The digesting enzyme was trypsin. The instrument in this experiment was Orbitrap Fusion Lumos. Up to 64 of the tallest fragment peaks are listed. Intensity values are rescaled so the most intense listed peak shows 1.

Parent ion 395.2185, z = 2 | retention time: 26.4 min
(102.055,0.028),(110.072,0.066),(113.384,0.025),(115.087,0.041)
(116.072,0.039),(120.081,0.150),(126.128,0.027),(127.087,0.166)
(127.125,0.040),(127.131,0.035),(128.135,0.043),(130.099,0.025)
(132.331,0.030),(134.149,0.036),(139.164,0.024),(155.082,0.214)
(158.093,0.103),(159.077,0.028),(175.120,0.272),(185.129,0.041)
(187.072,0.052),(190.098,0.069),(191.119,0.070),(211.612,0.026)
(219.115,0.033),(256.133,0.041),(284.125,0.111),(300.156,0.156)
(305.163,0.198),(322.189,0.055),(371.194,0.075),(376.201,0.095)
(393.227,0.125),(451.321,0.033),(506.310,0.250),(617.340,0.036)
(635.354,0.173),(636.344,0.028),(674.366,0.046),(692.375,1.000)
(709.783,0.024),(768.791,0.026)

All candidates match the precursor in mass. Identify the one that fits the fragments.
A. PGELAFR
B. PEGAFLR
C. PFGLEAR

Which one? A, PGELAFR.

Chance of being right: 0.99
Peak assignments:
ion	m/z
y1	175.120
y2	322.189
y3	393.227
y4	506.310
y5	635.354
y6	692.375
b2	155.082
b3	284.125
y1-NH3	158.093
y2-NH3	305.163
y3-NH3	376.201
y5-H2O	617.340
y6-H2O	674.366
a2	127.087
a3	256.133
int GE-CO	159.077
int LA	185.129
int GE	187.072
int AF-CO	191.119
int AF	219.115
int GEL	300.156
int GELA	371.194
imm E	102.055
imm F	120.081